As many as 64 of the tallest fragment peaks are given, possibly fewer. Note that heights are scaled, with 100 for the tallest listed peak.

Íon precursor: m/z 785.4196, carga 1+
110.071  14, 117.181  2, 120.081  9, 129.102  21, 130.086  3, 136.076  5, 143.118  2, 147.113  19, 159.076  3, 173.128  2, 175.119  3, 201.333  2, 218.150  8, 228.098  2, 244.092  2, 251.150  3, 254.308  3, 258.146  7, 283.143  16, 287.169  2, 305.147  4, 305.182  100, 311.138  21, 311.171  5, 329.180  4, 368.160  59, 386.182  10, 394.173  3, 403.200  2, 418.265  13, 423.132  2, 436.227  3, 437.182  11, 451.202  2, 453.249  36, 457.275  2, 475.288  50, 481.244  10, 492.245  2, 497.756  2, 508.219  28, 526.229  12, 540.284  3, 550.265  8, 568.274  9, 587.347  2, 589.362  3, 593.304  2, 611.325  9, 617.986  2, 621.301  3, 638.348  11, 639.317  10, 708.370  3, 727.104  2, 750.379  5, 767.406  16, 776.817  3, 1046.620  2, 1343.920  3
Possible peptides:
  FYGISAK, 99%
Mods: none | Theoretical neutral mass: 784.4119 Da | Mass error: +0.5 ppm | Intensity explained: 74% | Bond coverage: 6 of 6 | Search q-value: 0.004 | Protein match: Calreticulin (NEMVEDRAFT_v1g61368, A7RK57) | Position in protein: 44-50 | Taxon: Nematostella vectensis | Observed mass: 784.412 Da
Explained peaks:
  147.113 y1
  218.150 y2
  305.182 y3
  418.265 y4
  475.288 y5
  638.348 y6
  311.138 b2
  368.160 b3
  481.244 b4
  568.274 b5
  639.317 b6
  129.102 y1-H2O
  287.169 y3-H2O
  457.275 y5-H2O
  550.265 b5-H2O
  621.301 b6-H2O
  283.143 a2
  453.249 a4
  540.284 a5
  767.406 prec-H2O
  159.076 SA internal
  258.146 GIS internal
  329.180 GISA internal
  120.081 Imm-F
  136.076 Imm-Y

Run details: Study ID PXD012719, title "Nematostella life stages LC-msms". The sample derives from Nematostella vectensis. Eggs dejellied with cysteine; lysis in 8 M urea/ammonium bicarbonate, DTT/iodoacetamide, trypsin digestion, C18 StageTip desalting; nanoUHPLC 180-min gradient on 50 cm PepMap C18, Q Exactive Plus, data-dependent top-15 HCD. Digestion: trypsin. The peak lists were processed by MaxQuant, which moves fragments of known charge to their 1+ m/z.